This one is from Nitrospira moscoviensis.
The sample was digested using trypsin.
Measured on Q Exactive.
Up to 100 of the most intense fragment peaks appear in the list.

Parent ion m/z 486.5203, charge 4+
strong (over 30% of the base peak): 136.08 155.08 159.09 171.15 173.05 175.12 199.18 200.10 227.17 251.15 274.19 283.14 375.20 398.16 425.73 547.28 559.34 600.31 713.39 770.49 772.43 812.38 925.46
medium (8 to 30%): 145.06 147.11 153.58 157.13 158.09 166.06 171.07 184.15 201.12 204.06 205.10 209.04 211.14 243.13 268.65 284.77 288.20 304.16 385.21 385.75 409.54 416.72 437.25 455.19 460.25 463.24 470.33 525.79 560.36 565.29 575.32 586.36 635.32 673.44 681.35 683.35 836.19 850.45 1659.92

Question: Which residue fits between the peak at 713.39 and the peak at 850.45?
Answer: Subtraction gives 137.06, which matches the residue mass of histidine (H) (137.06).

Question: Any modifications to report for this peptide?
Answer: Nope.

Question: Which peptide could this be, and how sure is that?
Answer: IIPGQDGIVTVHIGGTTHK
Assignment confidence: almost certain, 99%

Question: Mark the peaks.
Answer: y1 (147.11), y3 (385.21), y6 (600.31), y7 (713.39), y8 (850.45), y8++ (425.73), y10++ (525.79), y11++ (575.32), b2 (227.17), b7 (681.35), y8-H2O++ (416.72), a2 (199.18), int(PGQ) (283.14), int(PGQD) (398.16), int(VTVH) (437.25)

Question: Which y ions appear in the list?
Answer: y1, y3, y6, y7, y8, y10 and y11.

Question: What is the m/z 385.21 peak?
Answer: Peak at m/z 385.21, assigned y3: the last 3 residues (THK), charge 1+.

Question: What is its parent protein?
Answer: Putative Cytochrome c biogenesis protein, ResB-like (NITMOv2_0705, A0A0K2G842), residues 439 to 457.

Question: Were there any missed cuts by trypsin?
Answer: There are none.